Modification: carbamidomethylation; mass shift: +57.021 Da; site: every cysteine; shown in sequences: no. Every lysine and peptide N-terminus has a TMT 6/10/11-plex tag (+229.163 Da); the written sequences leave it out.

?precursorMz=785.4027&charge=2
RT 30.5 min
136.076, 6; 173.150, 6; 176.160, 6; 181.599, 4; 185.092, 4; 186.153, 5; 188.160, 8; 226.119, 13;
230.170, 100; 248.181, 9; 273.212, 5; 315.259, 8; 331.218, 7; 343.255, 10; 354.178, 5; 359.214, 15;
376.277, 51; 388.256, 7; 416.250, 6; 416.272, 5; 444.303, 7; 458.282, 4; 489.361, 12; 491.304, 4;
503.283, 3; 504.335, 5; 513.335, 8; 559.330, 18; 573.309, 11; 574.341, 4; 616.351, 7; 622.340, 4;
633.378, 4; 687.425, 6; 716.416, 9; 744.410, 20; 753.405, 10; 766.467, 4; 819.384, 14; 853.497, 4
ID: WSSNDLM(ox)DK (prob. 99%)
Elemental formula: C62[13C]8H110N14[15N]2O22S
Calculated monoisotopic mass: 1568.7910 Da
Precursor mass error: -0.1 ppm
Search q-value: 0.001
Neutral mass: 1568.791 Da
Fragment annotation: 376.28 y1; 491.30 y2; 416.25 b1; 503.28 b2; 819.38 b5; 574.34 y3-64; 687.43 y4-64; 388.26 a1; 753.41 p-64^2+; 230.17 cleaved tag

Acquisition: The origin of the sample is Rattus norvegicus. Conditions of this sample: material: whole brain. Proteolytic enzyme: trypsin. Note that the data were acquired on Orbitrap Fusion with HCD fragmentation.